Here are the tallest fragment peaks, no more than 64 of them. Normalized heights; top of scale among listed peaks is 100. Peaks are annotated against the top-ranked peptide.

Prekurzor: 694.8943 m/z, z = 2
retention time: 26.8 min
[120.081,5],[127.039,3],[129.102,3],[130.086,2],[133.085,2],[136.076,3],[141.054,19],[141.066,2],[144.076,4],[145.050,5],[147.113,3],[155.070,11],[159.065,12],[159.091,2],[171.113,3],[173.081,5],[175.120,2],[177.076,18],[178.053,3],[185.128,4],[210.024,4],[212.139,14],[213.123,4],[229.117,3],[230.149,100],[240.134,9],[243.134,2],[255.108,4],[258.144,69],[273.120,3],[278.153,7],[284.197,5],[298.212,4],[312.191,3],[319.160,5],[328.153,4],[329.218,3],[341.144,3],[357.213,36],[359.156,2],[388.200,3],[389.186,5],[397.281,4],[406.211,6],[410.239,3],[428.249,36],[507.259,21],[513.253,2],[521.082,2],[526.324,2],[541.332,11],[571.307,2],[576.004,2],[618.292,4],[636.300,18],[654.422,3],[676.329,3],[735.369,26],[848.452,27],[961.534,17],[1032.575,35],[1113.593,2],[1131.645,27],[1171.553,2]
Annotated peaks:
mz,ion
147.113,y1 +K
278.153,y2 +M
406.211,y3 +Q
507.259,y4 +T
636.300,y5 +E
735.369,y6 +V
848.452,y7 +L
961.534,y8 +L
1032.575,y9 +A
1131.645,y10 +V
258.144,b2 +(cam)-SL
357.213,b3 +V
428.249,b4 +A
541.332,b5 +L
654.422,b6 +L
129.102,y1-H2O
130.086,y1-NH3
388.200,y3-H2O
389.186,y3-NH3
618.292,y5-H2O
240.134,b2-H2O
410.239,b4-H2O
230.149,a2
329.218,a3
171.113,int. VA
185.128,int. AL
229.117,int. VE
284.197,int. LVA
298.212,int. ALL
341.144,int. ETQ-H2O
359.156,int. ETQ
397.281,int. LVAL
Putative peptide: (cam)-SLVALLVETQMK (0.75)
Precursor neutral mass: 1387.774 Da

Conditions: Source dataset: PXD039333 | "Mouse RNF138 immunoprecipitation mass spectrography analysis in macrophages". Experimental condition: organism: Mus musculus; strain: RAW264.7; material: macrophage cells; extract: co-immunoprecipitate, in-gel tryptic digest. The proteins were cleaved with trypsin. Spectra from Q Exactive HF, fragmentation method HCD.